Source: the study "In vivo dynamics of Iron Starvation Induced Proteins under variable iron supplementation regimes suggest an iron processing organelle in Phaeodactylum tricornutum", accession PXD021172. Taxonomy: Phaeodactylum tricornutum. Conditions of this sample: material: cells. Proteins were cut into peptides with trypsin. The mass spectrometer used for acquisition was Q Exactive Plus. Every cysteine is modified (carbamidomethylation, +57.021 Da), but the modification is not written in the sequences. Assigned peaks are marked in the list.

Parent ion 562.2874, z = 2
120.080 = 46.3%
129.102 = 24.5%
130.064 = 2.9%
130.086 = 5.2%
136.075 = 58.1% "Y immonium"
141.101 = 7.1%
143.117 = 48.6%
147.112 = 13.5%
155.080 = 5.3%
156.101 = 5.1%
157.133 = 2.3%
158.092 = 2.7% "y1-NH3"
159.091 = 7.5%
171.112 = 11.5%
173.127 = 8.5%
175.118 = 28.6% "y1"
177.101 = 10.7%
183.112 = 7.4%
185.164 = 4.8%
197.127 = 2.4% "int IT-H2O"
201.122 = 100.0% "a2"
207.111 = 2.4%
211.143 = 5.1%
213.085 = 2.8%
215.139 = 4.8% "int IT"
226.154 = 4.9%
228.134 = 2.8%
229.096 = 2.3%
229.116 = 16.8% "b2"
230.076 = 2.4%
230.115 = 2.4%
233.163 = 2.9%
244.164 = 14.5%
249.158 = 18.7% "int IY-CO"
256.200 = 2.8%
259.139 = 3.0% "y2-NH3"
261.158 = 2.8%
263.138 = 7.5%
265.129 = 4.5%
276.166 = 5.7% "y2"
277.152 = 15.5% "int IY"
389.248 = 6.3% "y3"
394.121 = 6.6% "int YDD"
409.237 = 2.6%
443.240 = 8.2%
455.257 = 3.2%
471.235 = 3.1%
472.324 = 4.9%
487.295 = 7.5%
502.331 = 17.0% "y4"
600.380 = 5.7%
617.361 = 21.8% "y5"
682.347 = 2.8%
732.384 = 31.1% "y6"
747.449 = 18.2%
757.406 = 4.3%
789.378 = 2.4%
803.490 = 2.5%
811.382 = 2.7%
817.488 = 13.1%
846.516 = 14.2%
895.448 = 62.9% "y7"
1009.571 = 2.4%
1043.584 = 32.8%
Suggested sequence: DIYDDLITR
Reliability: 0.99
PTMs: none | Chemical formula: C49H78N12O18 | Monoisotopic mass: 1122.5557 Da | Matched intensity: 50% | Species: Phaeodactylum tricornutum | Measured neutral mass: 1122.560 Da | Residues the ladder does not order: D1-I2